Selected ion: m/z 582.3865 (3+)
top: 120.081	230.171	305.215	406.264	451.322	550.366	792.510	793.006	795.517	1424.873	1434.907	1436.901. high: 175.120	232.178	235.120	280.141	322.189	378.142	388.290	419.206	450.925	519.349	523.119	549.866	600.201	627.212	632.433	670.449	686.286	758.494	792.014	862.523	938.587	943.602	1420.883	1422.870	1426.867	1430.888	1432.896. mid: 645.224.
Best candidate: (tmtpro)-TLLTEK(tmtpro)K(tmtpro)
P(correct): 80%
Alternatives: (tmtpro)-TLLK(tmtpro)ETK(tmtpro) (10%)
Assigned peaks for the first candidate: [(305.22, "intact tag"), (406.26, "b(1)"), (451.32, "y(1)"), (519.35, "b(2)"), (632.43, "b(3)"), (670.45, "y(6)++"), (862.52, "b(5)")]

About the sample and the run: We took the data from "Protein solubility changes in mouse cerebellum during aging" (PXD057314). Source organism: Mus musculus. Conditions of this sample: run type: fraction series; material: cerebellum; fraction: 30. Protease: trypsin. The spectra come from Orbitrap Exploris 480, and fragmentation was by HCD.